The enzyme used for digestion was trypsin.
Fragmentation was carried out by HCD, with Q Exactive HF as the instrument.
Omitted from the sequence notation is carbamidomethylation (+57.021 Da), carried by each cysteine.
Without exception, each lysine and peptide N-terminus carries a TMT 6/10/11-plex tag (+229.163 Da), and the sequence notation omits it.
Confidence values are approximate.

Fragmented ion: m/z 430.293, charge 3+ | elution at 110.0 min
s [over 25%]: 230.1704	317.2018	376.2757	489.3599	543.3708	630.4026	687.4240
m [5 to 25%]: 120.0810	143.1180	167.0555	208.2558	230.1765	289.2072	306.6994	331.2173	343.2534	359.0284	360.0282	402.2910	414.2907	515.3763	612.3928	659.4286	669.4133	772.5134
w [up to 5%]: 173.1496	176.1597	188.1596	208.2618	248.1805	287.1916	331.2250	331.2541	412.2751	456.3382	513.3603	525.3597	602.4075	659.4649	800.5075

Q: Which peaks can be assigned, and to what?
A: 376.2757 y1, 489.3599 y2, 687.4240 b5, 230.1704 intact tag, 317.2018 b1, 543.3708 b3, 630.4026 b4, 402.2910 a2, 669.4133 b5-H2O, 612.3928 b4-H2O, 515.3763 a3, 289.2072 a1, 659.4286 a5, 772.5134 a6, 412.2751 b2-H2O, 659.4649 y4, 602.4075 a4, 800.5075 b6, 525.3597 b3-H2O

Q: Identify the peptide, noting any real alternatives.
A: SLLSGLLK - 0.99

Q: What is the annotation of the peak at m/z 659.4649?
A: What appears at m/z 659.4649 is y4, namely the last 4 residues (GLLK), charge 1+.